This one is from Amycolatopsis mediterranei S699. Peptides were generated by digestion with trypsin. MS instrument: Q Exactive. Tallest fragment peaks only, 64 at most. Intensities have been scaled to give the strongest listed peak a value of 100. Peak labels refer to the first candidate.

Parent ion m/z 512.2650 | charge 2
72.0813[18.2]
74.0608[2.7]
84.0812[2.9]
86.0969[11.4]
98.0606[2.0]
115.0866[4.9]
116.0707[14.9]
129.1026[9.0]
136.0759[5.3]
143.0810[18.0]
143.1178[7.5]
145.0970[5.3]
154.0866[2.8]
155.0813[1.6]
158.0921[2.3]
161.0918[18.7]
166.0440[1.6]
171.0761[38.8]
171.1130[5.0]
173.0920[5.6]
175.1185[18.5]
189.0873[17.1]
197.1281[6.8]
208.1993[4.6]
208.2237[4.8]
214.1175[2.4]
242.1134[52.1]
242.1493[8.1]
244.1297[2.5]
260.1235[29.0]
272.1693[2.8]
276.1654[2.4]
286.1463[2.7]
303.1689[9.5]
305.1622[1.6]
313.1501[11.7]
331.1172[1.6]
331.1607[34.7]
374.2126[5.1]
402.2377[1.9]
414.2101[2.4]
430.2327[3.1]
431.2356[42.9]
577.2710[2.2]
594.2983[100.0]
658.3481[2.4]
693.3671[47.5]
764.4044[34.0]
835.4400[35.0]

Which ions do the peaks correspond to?
175.1185 → y1 +R
374.2126 → y4 +AGA
431.2356 → y5 +G
594.2983 → y6 +Y
693.3671 → y7 +V
764.4044 → y8 +A
835.4400 → y9 +A
189.0873 → b2 +ST
260.1235 → b3 +A
331.1607 → b4 +A
430.2327 → b5 +V
158.0921 → y1-NH3
414.2101 → y5-NH3
577.2710 → y6-NH3
171.0761 → b2-H2O
242.1134 → b3-H2O
313.1501 → b4-H2O
161.0918 → a2
115.0866 → int(AA-CO)
143.0810 → int(AA)
143.1178 → int(AV-CO)
145.0970 → int(TA-CO)
155.0813 → int(TA-H2O)
171.1130 → int(AV)
173.0920 → int(TA)
242.1493 → int(AAV)
244.1297 → int(TAA)
72.0813 → V immonium
74.0608 → T immonium
136.0759 → Y immonium

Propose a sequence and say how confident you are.
STAAVYGAGAR - high

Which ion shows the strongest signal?
The peak at m/z 594.2983 is y6: the last 6 residues (YGAGAR), charge 1+.

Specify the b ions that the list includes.
b2, b3, b4 and b5.

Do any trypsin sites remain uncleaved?
No.

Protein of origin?
UDP-glucose 4-epimerase (RAM_02405, A0A9R0NQW5), residues 121 to 131.